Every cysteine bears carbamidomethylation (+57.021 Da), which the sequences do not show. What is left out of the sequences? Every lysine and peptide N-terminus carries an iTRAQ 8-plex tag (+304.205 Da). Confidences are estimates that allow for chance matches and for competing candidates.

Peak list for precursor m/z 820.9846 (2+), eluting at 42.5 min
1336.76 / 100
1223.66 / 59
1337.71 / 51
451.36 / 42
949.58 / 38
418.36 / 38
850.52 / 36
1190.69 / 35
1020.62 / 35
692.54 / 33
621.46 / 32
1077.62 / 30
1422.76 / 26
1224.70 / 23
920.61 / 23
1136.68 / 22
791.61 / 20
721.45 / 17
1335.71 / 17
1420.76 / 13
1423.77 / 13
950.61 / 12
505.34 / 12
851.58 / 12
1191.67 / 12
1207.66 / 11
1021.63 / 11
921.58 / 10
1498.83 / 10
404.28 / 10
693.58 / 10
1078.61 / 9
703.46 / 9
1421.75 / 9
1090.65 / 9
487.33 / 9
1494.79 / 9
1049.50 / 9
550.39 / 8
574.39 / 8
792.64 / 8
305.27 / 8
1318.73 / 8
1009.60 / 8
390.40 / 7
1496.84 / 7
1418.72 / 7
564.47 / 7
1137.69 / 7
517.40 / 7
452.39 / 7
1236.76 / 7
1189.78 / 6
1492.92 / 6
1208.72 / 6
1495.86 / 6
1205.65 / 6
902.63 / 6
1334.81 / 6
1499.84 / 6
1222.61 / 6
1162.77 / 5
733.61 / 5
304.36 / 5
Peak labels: a1 390.40; b1 418.36; y1 451.36; y1 M+1 452.39; b2-H2O 487.33; b2 505.34; b3-H2O 574.39; y3 621.46; y4 692.54; y4 M+1 693.58; b4-H2O 703.46; b4 721.45; y5 791.61; y5 M+1 792.64; b5 850.52; b5 M+1 851.58; y6-H2O 902.63; y6 920.61; y6 M+1 921.58; b6 949.58; b6 M+1 950.61; b7 1020.62; b7 M+1 1021.63; b8 1077.62; b8 M+1 1078.61; y8 1136.68; y8 M+1 1137.69; a9 1162.77; b9 1190.69; b9 M+1 1191.67; y9-H2O 1205.65; y9 1223.66; y9 M+1 1224.70
Top candidate: LSSEEVAGLK
Posterior probability: 99%
PTMs: only the fixed ones; Elemental formula: C58[13C]14H125N17[15N]2O23; Calculated mass: 1639.9606 Da; Error: -3.6 ppm; Explained intensity: 61%; Bond coverage: 8 of 9; Protein match: tRNA (uracil-5-)-methyltransferase homolog A (Trmt2a, A6JSH8); Position in protein: 328-337; Precursor neutral mass: 1639.955 Da; Residues whose order the peaks leave open: S3-E4

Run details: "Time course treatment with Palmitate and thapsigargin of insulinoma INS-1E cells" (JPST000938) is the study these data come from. The sample was taken from Rattus rattus. The sample: material: INS-1E insulinoma cells; strain: INS-1E. Cleavage enzyme: trypsin. How were the spectra acquired? On LTQ Orbitrap Velos, using CID. Fragment m/z values are accurate only to about 0.5.